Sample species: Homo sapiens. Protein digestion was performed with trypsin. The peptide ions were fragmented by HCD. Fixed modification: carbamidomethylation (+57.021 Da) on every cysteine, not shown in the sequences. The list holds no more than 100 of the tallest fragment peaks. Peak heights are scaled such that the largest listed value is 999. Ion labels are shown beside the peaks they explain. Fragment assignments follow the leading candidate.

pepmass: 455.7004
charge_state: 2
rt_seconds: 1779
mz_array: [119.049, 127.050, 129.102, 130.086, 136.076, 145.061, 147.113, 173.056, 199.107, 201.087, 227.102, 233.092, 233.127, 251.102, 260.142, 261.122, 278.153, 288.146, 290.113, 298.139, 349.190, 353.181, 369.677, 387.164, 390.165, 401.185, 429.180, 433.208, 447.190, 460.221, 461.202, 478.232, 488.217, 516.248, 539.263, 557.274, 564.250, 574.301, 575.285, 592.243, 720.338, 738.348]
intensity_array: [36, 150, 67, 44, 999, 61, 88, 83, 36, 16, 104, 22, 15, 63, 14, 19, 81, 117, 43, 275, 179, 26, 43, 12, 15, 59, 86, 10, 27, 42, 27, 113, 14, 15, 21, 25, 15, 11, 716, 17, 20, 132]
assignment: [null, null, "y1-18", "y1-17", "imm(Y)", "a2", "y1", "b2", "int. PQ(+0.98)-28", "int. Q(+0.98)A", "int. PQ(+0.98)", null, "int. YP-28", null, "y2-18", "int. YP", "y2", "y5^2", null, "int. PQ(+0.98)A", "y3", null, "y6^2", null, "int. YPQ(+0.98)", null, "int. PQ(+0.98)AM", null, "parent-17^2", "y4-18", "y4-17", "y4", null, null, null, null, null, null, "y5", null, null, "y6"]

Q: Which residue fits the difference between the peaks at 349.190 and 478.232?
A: The residue mass of glutamine (Q) with deamidation is 129.043, which matches the gap of 129.042.

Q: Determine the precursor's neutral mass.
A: Mass (neutral) 909.386 Da, computed as (m/z − 1.00728) × 2.

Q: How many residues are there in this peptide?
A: Residues: 8.

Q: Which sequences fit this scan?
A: GDYPQ(+0.98)AMK 0.99

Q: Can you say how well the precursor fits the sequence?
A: Theoretical m/z = 455.7024, thus error = -4.4 ppm.